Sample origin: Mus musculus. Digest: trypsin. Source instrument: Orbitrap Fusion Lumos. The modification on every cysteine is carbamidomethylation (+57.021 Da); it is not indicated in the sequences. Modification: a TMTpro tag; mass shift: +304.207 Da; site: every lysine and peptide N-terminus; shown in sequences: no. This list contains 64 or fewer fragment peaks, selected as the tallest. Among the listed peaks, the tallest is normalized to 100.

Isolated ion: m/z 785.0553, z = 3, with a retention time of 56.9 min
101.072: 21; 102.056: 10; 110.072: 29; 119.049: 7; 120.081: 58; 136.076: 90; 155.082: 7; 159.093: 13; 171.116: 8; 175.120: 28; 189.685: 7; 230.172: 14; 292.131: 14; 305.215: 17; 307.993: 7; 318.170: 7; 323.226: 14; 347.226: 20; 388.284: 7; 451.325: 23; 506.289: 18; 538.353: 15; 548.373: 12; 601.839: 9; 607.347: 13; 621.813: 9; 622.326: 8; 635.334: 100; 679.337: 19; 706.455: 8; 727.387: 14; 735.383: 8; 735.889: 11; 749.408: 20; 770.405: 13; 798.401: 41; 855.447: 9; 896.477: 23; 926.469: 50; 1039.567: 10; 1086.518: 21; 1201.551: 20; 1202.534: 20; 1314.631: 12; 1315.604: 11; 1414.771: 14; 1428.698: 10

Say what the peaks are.
y1 at 175.120 | y5 at 727.387 | y6 at 855.447 | y8 at 1086.518 | y9 at 1201.551 | y10 at 1314.631 | b2 at 506.289 | b3 at 635.334 | b4 at 798.401 | b5 at 926.469 | b6 at 1039.567 | a3 at 607.347 | a4 at 770.405 | internal YQ at 292.131 | immonium Q at 101.072 | immonium E at 102.056 | immonium F at 120.081 | immonium Y at 136.076

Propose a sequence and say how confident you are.
SNEYQLIDCAQYFLER
Probability correct: 0.98

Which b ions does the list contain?
b2, b3, b4, b5 and b6.

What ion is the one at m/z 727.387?
m/z 727.387: y5, the last 5 residues (YFLER), charge 1+.

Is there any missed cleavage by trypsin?
No missed cleavages.